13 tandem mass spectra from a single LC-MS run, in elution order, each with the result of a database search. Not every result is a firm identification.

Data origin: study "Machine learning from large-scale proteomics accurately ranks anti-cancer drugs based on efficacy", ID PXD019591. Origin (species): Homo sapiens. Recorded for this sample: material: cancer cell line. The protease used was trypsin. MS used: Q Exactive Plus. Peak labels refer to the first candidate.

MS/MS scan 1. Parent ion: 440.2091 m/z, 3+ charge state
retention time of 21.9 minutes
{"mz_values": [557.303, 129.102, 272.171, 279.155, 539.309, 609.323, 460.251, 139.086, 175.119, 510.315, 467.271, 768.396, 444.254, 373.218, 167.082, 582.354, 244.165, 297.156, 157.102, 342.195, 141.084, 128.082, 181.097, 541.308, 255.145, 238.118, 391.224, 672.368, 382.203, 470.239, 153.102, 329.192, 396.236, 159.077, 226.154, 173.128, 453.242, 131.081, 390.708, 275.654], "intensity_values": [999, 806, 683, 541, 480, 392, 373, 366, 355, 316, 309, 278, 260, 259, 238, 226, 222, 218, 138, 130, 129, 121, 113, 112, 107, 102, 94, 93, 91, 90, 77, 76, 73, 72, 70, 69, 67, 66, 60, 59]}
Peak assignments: 557.303 y5, 272.171 y2, 279.155 y5^2+, 460.251 y4, 175.119 y1, 768.396 y7, 373.218 y3, 167.082 b2-H3PO4, 255.145 y2-NH3, 238.118 b3-H3PO4, 453.242 b5-H3PO4, 275.654 b6-H3PO4^2+
Proposed sequence: S[+79.9663]PAKSPNPSTPR
Posterior probability: 90%
Other possibilities: SPAKS[+79.9663]PNPSTPR, 5%
The fragments leave the site open.
Formula: C52H88N17O21P | Theoretical neutral mass: 1317.6078 Da

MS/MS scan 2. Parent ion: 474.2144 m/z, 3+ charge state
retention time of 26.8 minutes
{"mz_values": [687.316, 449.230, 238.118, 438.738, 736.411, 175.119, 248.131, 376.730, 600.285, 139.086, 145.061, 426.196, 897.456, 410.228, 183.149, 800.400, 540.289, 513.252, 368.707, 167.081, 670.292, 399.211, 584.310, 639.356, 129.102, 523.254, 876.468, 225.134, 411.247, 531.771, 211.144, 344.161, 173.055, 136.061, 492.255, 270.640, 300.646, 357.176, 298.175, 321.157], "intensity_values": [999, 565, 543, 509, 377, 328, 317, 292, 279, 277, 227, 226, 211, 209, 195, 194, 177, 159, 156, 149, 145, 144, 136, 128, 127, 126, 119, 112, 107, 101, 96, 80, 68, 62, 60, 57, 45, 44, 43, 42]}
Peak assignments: 687.316 y6, 449.230 y8^2+, 238.118 b3-H3PO4, 175.119 y1, 600.285 y5, 426.196 b5-H3PO4, 897.456 y8, 183.149 internal-PI-CO, 800.400 y7, 513.252 y4, 167.081 b2-H3PO4, 670.292 y6-NH3, 399.211 y3, 523.254 b6-H3PO4, 211.144 internal-PI, 344.161 y6^2+, 300.646 y5^2+, 357.176 internal-PATS, 298.175 internal-SPI
Proposed sequence: S[+79.9663]PATSPISSNSHR
Posterior probability: 80%
Other possibilities: SPATS[+79.9663]PISSNSHR, 10%
The fragments leave the site open.

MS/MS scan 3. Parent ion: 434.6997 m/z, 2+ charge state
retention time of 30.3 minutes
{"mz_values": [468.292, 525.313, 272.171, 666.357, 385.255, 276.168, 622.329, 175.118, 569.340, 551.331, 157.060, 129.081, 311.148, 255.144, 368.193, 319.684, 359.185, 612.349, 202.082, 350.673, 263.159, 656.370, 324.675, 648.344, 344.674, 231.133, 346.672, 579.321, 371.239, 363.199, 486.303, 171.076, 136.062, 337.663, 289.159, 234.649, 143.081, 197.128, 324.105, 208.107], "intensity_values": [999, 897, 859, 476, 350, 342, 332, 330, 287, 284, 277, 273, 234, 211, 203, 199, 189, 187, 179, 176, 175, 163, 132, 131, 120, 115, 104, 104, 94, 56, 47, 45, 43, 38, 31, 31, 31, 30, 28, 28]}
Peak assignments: 468.292 y4-H2O, 272.171 y2, 385.255 y3, 175.118 y1, 569.340 y5-H3PO4, 255.144 y2-NH3, 202.082 b2, 656.370 y6-H3PO4, 486.303 y4, 234.649 y4-H2O^2+
Proposed sequence: NST[+79.9663]TLPR
Posterior probability: 55%
Other possibilities: NSTT[+79.9663]LPR, 40%
The fragments leave the site open.

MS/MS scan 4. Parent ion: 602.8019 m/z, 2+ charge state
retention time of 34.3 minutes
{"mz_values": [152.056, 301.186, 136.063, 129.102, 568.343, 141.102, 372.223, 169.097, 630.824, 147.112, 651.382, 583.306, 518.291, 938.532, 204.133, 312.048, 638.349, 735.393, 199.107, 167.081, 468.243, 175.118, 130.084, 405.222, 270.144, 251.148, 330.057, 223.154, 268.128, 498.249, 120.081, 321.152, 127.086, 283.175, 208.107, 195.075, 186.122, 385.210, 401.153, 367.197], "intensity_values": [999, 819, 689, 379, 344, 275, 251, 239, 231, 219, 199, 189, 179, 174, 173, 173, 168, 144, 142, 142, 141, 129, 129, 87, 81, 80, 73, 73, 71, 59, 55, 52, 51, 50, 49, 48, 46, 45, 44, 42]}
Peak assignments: 301.186 y3, 129.102 y1-H2O, 568.343 y6, 141.102 a2, 372.223 y4, 169.097 b2, 147.112 y1, 651.382 y7-H3PO4, 518.291 y11-H3PO4^2+, 938.532 y10-H3PO4, 204.133 y2, 199.107 internal-PT, 130.084 y1-NH3, 270.144 b3, 283.175 y3-H2O, 186.122 y2-H2O
Proposed sequence: APTSVT[+79.9663]PVAPGK
Posterior probability: 90%
Other possibilities: APTS[+79.9663]VTPVAPGK, 10%
The fragments leave the site open.
Formula: C50H86N13O19P | Theoretical neutral mass: 1203.5901 Da

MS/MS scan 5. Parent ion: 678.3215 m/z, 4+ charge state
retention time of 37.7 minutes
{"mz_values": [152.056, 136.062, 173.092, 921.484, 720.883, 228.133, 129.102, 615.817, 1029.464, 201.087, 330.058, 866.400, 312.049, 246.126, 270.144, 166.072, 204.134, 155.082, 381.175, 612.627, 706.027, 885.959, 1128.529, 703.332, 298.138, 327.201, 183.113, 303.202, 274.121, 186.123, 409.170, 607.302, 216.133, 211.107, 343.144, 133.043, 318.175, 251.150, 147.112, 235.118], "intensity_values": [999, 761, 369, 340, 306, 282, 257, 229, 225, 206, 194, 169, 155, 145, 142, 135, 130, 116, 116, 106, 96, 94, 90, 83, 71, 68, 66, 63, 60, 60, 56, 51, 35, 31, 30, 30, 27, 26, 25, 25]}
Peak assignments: 173.092 a2, 921.484 y17^2+, 720.883 y13^2+, 129.102 y1-H2O, 615.817 y11^2+, 201.087 b2, 204.134 y2, 885.959 y16^2+, 303.202 y3, 186.123 y2-H2O, 607.302 y11-NH3^2+, 133.043 immonium C(cam), 147.112 y1
Proposed sequence: AEDS[+79.9663]IC[+57.0215]LADSKPLPHQNVTNHVGK
Posterior probability: 90%
Other possibilities: none close
Formula: C111H181N34O41PS | Theoretical neutral mass: 2709.2582 Da | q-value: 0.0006

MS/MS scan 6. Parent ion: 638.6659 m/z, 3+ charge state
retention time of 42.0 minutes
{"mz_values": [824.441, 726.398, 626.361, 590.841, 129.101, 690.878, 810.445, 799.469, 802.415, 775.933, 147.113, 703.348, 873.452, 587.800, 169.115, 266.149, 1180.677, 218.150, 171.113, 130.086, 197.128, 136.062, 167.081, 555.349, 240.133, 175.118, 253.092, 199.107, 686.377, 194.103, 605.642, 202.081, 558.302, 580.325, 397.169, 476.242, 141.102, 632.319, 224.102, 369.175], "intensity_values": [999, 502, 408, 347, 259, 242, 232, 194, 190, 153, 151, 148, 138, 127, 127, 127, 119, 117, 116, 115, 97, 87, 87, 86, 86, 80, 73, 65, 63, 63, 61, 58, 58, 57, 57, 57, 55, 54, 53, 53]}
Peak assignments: 726.398 y15^2+, 626.361 y13^2+, 590.841 y12^2+, 129.101 y1-H2O, 690.878 y14^2+, 810.445 y17-H3PO4^2+, 775.933 y16^2+, 147.113 y1, 266.149 b3-H3PO4, 1180.677 y12, 218.150 y2, 171.113 internal-VA, 130.086 y1-NH3, 197.128 b2, 686.377 y8, 605.642 y18^3+, 369.175 internal-AEAP
Proposed sequence: VPS[+79.9663]VAEAPQLRPAGTAAAK
Posterior probability: 99%
Other possibilities: none close
Formula: C80H137N24O28P | Theoretical neutral mass: 1912.9772 Da | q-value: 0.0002

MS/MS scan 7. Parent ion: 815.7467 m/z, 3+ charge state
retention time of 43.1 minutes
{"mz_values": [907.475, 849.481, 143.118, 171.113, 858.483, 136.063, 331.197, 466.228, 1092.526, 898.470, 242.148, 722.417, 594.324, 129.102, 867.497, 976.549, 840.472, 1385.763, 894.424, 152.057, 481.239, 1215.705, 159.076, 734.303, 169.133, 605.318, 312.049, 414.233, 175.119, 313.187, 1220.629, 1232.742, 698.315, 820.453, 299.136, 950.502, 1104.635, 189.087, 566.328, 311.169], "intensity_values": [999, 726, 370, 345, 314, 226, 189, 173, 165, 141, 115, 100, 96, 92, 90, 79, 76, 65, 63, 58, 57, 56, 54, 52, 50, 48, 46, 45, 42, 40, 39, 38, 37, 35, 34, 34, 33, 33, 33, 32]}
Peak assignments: 907.475 y17^2+, 143.118 a2, 171.113 b2, 858.483 y17-H3PO4^2+, 331.197 y3, 1092.526 y10, 898.470 y17-H2O^2+, 242.148 b3, 594.324 internal-PPTANI, 129.102 y1-H2O, 894.424 y8, 481.239 internal-PPTAN, 159.076 internal-AS, 414.233 y4-H3PO4, 313.187 y3-H2O, 1220.629 y11, 698.315 y6, 189.087 internal-ST, 311.169 b4-H2O
Proposed sequence: GIASTSDPPTANIKPTPVVST[+79.9663]PSK
Posterior probability: 80%
Other possibilities: GIASTSDPPTANIKPTPVVS[+79.9663]TPSK, 5%
The fragments leave the site open.

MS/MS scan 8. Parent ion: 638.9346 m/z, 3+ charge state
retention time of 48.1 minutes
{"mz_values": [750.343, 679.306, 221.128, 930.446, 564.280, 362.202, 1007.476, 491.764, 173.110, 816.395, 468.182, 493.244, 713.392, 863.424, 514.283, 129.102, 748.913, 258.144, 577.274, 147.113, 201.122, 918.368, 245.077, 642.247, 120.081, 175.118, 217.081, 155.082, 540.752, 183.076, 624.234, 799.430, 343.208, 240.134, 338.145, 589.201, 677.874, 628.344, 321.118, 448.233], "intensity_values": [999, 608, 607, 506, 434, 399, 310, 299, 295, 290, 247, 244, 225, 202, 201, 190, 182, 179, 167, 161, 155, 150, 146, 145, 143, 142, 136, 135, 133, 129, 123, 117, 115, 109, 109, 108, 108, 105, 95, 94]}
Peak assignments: 750.343 y7, 679.306 y6, 564.280 y5, 362.202 y3, 1007.476 y10, 468.182 b5-H2O, 493.244 y4, 863.424 y8, 129.102 y1-H2O, 258.144 y2-NH3, 147.113 y1, 201.122 internal-SL, 642.247 b7-H3PO4, 183.076 b2-H2O
Proposed sequence: EANNGSS[+79.9663]PAGSLADAMSQK
Posterior probability: 80%
Other possibilities: EANNGS[+79.9663]SPAGSLADAMSQK, 20%
The fragments leave the site open.

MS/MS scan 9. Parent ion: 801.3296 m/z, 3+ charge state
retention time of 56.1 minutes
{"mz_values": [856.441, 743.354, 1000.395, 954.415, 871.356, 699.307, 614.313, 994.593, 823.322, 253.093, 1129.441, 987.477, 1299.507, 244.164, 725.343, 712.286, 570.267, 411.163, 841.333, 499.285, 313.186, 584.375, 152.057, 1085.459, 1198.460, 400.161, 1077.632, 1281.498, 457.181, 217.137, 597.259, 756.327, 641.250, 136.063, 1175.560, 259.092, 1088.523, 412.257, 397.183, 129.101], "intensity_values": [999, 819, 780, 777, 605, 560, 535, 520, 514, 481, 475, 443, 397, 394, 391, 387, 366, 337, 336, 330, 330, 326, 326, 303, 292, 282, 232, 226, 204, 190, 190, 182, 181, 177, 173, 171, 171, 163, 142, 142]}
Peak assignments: 856.441 y8-H3PO4, 743.354 y7-H3PO4, 1000.395 b9, 954.415 y8, 871.356 b8, 699.307 b6, 614.313 y6-H3PO4, 823.322 y7-H2O, 253.093 b2, 1129.441 b10, 987.477 y9-H3PO4, 1299.507 b12-H2O, 244.164 y2, 712.286 y6, 570.267 b5, 411.163 y3, 841.333 y7, 499.285 y5-H3PO4, 313.186 y3-H3PO4, 1085.459 y9, 1198.460 b11-H2O, 400.161 b3, 457.181 b4, 597.259 y5, 756.327 b7, 1175.560 y11-H3PO4, 259.092 internal-EE, 1088.523 y10-H3PO4, 412.257 y4-H3PO4, 129.101 y1-H2O
Proposed sequence: DHFGLEGDEESTMLEDSVS[+79.9663]PK
Posterior probability: 99%
Other possibilities: none close
Formula: C97H149N24O43PS | Theoretical neutral mass: 2400.9669 Da | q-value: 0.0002

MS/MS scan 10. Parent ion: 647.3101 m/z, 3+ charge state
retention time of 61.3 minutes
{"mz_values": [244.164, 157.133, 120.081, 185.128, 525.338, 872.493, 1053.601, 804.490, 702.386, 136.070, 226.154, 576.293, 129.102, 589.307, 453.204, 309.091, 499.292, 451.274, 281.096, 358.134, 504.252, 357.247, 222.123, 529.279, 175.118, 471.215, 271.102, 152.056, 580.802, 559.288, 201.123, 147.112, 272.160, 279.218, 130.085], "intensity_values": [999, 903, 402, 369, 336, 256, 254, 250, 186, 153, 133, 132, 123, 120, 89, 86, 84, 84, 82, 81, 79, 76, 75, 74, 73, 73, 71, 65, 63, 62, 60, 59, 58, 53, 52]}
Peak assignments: 244.164 y2, 157.133 a2, 185.128 b2, 525.338 y5, 804.490 y8-H3PO4, 226.154 y2-H2O, 129.102 y1-H2O, 451.274 y9-H3PO4^2+, 357.247 y3, 201.123 internal-LS, 147.112 y1, 272.160 b3, 130.085 y1-NH3
Proposed sequence: ALSSGGSITS[+79.9663]PPLS[+79.9663]PALPK
Posterior probability: 55%
Other possibilities: ALSSGGSIT[+79.9663]SPPLS[+79.9663]PALPK, 15%; ALSSGGS[+79.9663]ITSPPLS[+79.9663]PALPK, 10%; ALSS[+79.9663]GGSITSPPLS[+79.9663]PALPK, 5%
The fragments leave the site open.

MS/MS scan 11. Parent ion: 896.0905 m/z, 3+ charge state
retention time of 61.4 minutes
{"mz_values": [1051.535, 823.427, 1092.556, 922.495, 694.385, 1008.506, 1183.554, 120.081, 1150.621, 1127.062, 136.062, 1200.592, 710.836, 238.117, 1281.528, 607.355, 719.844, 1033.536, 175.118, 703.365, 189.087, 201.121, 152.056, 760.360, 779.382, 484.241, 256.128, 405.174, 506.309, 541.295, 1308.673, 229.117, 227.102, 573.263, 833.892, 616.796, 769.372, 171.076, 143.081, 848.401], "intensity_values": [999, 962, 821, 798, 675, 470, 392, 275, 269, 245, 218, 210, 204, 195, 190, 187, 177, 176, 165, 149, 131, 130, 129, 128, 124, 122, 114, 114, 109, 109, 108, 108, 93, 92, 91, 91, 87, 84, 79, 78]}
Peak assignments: 1051.535 y9, 823.427 y7, 1092.556 y20^2+, 922.495 y8, 694.385 y6, 1008.506 y18^2+, 1183.554 b11-H3PO4, 120.081 immonium F, 1127.062 y21-H3PO4^2+, 1200.592 y22-H3PO4^2+, 238.117 internal-PGT-H2O, 1281.528 b11, 607.355 y5, 719.844 b14-H3PO4^2+, 1033.536 y9-H2O, 175.118 y1, 703.365 y13^2+, 189.087 b2, 201.121 internal-TV, 484.241 internal-PGTVE, 256.128 internal-PGT, 405.174 b4-H3PO4, 506.309 y4, 1308.673 y12, 229.117 internal-VE, 227.102 internal-PE, 573.263 b6-H3PO4, 833.892 b16-H3PO4^2+, 769.372 b15-H3PO4^2+, 171.076 b2-H2O
Proposed sequence: STFS[+79.9663]PAPRPEMPGTVEVESTFLAR
Posterior probability: 99%
Other possibilities: none close
Formula: C115H181N30O40PS | Theoretical neutral mass: 2685.2510 Da | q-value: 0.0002

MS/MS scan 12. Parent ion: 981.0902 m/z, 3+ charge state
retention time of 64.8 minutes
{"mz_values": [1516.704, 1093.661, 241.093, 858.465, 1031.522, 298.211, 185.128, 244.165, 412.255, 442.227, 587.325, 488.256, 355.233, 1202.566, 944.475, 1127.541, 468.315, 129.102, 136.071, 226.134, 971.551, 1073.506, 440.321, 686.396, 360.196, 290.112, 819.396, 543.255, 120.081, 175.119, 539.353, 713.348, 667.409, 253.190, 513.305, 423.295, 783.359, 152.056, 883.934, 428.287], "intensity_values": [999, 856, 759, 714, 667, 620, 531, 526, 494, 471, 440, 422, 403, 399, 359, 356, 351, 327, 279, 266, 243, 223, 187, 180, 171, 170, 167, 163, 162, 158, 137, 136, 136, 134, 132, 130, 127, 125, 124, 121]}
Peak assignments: 1516.704 y12, 241.093 b3-H2O, 1031.522 y17-H2O^2+, 587.325 y5, 488.256 y4, 1202.566 y10, 944.475 y8, 1127.541 y19^2+, 1073.506 y9, 686.396 y6, 360.196 y3, 175.119 y1, 883.934 y14^2+
Proposed sequence: NGSY[+79.9663]GESSLEAHIWQEEEEVVQANR
Posterior probability: 50%
Other possibilities: NGS[+79.9663]YGESSLEAHIWQEEEEVVQANR, 40%
The fragments leave the site open.

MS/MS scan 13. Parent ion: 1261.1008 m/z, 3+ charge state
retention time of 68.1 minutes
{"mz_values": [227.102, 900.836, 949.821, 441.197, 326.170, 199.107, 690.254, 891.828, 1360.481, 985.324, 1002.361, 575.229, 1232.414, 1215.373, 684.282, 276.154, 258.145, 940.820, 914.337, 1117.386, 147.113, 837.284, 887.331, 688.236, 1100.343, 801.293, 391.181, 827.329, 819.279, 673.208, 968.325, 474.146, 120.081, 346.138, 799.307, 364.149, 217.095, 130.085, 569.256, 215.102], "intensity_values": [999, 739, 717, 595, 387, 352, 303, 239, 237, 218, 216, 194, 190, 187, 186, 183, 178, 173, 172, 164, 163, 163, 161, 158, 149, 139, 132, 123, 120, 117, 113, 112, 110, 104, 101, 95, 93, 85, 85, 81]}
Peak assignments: 949.821 y17-H3PO4^2+, 441.197 internal-PEVD, 326.170 internal-DLP, 690.254 y6-H3PO4, 575.229 y5-H3PO4, 1215.373 y10-H3PO4, 276.154 y2, 258.145 y2-H2O, 147.113 y1, 837.284 b7-NH3, 1100.343 y9-H3PO4, 391.181 y3, 673.208 y5, 968.325 b8-NH3, 120.081 immonium F, 346.138 b3-H2O, 364.149 b3, 217.095 b2-H2O, 130.085 y1-NH3, 569.256 internal-PEVDGA
Proposed sequence: FSEMMNNMGGDEDVDLPEVDGADDDS[+79.9663]QDS[+79.9663]DDEK
Posterior probability: 90%
Other possibilities: none close
Formula: C142H215N37O74P2S3 | Theoretical neutral mass: 3780.2835 Da